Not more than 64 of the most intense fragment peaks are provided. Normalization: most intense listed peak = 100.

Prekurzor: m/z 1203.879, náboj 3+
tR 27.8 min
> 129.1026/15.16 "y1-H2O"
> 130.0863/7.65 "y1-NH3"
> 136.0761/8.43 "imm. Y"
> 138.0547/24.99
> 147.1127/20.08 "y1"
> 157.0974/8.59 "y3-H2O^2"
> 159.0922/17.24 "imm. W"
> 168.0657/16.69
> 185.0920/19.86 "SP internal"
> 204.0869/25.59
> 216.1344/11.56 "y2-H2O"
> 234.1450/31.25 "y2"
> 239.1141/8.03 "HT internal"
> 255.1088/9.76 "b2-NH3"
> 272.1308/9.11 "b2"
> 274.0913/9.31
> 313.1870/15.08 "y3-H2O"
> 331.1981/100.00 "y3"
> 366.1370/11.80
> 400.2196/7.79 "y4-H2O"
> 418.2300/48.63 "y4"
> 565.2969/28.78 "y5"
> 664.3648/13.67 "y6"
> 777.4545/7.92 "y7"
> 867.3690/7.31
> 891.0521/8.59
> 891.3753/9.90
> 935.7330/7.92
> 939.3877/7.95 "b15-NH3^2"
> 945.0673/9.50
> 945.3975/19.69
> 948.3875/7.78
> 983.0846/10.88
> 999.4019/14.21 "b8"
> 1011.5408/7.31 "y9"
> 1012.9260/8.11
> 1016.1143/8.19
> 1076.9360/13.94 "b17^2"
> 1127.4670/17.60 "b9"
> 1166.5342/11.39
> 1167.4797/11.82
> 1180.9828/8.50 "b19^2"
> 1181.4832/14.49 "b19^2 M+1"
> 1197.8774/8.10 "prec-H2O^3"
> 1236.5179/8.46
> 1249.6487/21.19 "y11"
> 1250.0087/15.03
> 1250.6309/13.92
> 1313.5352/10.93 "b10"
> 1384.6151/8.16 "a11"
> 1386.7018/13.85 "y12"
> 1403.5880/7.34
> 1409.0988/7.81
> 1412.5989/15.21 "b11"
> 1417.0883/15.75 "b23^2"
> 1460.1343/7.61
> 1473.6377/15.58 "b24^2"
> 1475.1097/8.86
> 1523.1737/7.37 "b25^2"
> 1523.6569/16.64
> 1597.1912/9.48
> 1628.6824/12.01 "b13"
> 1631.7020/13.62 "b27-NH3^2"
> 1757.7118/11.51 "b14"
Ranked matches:
- DRSPC[Carbamidomethyl]YGYQWVSEEHEEAHHTAYLVFSPSK: 99%
PTMs: carbamidomethylation on C5; Intensity explained: 67%; Backbone bonds with an ion: 18 of 29; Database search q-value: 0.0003; From protein: Alpha-2-macroglobulin (A2M, P01023); Taxon: Homo sapiens; Observed mass: 3608.615 Da; Order not fixed by the main ion series: D1-R2, S3-Y8, S12-E13, H15-E17, H20-T21, A22-Y23

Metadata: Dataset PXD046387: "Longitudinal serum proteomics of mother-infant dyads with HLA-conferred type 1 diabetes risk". Sample origin: Homo sapiens. Conditions of this sample: material: cord blood serum; clinical group: HLA-conferred type 1 diabetes risk; time: birth. The proteins underwent trypsin digestion. Instrument used: Q Exactive HF. Fragmentation used: HCD.